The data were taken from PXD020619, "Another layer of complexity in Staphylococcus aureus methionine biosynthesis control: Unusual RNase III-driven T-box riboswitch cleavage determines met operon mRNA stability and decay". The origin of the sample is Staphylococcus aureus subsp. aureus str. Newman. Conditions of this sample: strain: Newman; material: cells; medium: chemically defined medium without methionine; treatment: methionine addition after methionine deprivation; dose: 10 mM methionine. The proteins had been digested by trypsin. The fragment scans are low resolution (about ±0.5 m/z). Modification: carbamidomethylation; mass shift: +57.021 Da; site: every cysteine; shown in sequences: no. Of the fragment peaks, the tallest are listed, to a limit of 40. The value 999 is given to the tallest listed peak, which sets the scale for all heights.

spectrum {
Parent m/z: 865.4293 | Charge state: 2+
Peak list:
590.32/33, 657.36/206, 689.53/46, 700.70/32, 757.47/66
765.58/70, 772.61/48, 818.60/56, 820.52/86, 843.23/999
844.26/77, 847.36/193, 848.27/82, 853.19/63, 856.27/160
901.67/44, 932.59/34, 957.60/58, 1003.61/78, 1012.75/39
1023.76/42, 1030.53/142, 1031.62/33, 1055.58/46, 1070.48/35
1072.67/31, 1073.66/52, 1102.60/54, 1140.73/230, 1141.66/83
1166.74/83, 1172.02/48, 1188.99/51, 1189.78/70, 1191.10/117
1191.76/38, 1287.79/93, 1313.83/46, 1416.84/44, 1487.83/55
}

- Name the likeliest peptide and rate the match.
  EATDFK[+8.0142]EEDIELFK[+8.0142]
How sure: secure, 99%

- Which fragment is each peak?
  y5 657.36
y12²⁺ 765.58
y6 772.61
parent-H2O²⁺ 856.27
y7 901.67
y8 1030.53
y8 isotope 1031.62
b9-H2O 1055.58
b9 1073.66
y9 1166.74
y10 1313.83

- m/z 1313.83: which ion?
  It is y10 at m/z 1313.83: the last 10 residues (FKEEDIELFK), charge 1+.

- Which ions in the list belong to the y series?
  y5, y6, y7, y8, y9, y10 and y12.